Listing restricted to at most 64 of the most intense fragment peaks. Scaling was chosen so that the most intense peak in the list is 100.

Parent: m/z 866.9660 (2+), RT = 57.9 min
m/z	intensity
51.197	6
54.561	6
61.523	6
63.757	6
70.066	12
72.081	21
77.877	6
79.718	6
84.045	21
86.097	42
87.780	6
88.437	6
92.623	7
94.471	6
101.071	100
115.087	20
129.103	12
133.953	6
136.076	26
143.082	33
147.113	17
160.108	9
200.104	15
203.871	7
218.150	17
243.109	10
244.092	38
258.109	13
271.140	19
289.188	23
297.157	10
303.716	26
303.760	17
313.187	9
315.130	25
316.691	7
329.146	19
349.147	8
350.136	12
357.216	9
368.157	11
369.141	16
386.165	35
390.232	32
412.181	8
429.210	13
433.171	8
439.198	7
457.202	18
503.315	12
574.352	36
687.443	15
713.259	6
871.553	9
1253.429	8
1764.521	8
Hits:
1. AAQDAYNQALIALTAAK 99%
Mass error: +1.1 ppm
Share of listed intensity explained: 73%
Cleavages seen: 12 of 16
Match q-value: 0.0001
Protein: DUF1542 domain-containing protein (FTRO_0010680, A0A3F3GW66)
Precursor neutral mass: 1731.917 Da
Assignments: 84.045 (imm Q-NH3), 86.097 (imm L/I), 101.071 (imm Q), 115.087 (a2), 129.103 (y1-H2O), 136.076 (imm Y), 143.082 (b2), 147.113 (y1), 200.104 (internal-AQ), 218.150 (y2), 243.109 (internal-NQ), 244.092 (internal-QD), 271.140 (b3), 289.188 (y3), 313.187 (internal-QAL), 315.130 (internal-AQD), 349.147 (internal-AYN), 350.136 (internal-DAY), 357.216 (internal-ALTA), 368.157 (b4-H2O), 369.141 (b4-NH3), 386.165 (b4), 390.232 (y4), 429.210 (a5), 439.198 (b5-H2O), 457.202 (b5), 503.315 (y5), 574.352 (y6), 687.443 (y7), 871.553 (y9)

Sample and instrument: Origin (species): Fructobacillus tropaeoli. Digestion of the proteins employed trypsin. Instrument and fragmentation method: Q Exactive HF, HCD.